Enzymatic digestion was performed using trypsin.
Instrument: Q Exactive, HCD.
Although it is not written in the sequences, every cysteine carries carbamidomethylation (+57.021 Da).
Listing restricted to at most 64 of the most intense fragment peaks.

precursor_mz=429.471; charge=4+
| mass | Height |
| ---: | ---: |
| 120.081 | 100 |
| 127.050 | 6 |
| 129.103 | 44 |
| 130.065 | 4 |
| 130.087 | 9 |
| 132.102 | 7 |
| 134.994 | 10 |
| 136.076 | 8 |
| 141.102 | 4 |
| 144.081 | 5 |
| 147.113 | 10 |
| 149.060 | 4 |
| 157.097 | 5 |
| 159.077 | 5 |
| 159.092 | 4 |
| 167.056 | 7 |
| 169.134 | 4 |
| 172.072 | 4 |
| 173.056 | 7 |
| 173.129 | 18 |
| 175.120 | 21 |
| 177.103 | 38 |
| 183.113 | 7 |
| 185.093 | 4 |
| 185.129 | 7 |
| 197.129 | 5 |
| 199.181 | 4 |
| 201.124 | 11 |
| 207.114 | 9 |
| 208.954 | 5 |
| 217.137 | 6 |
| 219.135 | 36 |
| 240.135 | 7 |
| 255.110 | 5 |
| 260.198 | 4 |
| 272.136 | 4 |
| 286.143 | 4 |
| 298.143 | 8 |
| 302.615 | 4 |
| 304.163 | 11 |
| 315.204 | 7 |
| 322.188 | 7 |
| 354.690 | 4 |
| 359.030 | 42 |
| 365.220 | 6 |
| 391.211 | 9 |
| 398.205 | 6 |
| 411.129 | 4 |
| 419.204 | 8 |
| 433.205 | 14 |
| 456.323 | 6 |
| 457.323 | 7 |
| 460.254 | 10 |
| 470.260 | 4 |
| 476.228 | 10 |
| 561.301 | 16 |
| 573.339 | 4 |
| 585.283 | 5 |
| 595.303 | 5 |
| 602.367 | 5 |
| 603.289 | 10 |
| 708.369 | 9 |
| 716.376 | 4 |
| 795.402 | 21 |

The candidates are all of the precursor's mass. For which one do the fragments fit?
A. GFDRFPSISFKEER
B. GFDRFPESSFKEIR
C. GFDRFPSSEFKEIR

GFDRFPSISFKEER, candidate A.

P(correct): 99%
Ion assignments: y1+ = 175.12; y2+ = 304.16; y3+ = 433.21; y4+ = 561.30; y5+ = 708.37; y5++ = 354.69; y6+ = 795.40; y6++ = 398.21; b4+ = 476.23; a2+ = 177.10; internal FDR = 419.20; imm(F) = 120.08